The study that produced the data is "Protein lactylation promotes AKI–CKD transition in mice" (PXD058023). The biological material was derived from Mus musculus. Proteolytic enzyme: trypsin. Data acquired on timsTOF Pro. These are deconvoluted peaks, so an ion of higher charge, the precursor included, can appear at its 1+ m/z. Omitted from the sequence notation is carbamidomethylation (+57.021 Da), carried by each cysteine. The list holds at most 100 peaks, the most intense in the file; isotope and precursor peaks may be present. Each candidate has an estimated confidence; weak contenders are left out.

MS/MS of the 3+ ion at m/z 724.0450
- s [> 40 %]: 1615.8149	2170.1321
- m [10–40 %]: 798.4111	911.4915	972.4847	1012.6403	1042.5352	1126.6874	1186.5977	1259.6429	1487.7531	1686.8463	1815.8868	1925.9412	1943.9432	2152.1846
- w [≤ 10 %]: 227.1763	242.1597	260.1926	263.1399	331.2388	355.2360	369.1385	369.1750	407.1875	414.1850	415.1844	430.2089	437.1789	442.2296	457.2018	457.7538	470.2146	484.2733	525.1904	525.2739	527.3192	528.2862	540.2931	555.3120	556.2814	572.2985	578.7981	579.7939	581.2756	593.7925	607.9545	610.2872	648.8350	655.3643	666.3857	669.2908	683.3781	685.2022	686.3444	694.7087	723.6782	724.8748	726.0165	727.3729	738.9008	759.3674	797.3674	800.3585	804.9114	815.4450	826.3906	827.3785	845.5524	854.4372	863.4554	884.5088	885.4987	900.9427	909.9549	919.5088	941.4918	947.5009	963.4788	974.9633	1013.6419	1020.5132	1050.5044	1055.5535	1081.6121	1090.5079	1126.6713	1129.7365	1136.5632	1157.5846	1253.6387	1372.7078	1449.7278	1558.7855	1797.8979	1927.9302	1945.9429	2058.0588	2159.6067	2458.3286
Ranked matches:
1) ILQEAGADISK(+86.04)TVMSHLDR: good
Mods: hydroxyisobutyrylation on K11
Chemical formula: C92H156N26O32S
Mass error: +1.5 ppm
Intensity explained: 58%
Cleavages seen: 9 of 18
From protein: N-acetyltaurine hydrolase (Pter, Q60866)
Location: 215-233
Precursor neutral mass: 2169.113 Da
Annotation:
- precursor, 2170.1321
- y14, 1615.8149
- y15, 1686.8463
- y16, 1815.8868
- b9, 911.4915
- y17, 1943.9432
- y17-H2O, 1925.9412
- y17(2+), 972.4847
- y12, 1487.7531
- b8, 798.4111
- y10, 1259.6429
- y11, 1372.7078
- y13, 1558.7855
- b3, 355.2360
- b4, 484.2733
- y16-H2O, 1797.8979
- a5, 527.3192
- y17-H2O(2+), 963.4788
- y4, 540.2931
- b5, 555.3120
- internal LQEA, 442.2296
- b7, 683.3781
- b2, 227.1763
- b12-NH3(2+), 648.8350
- y18-NH3(2+), 1020.5132
- y5-NH3, 610.2872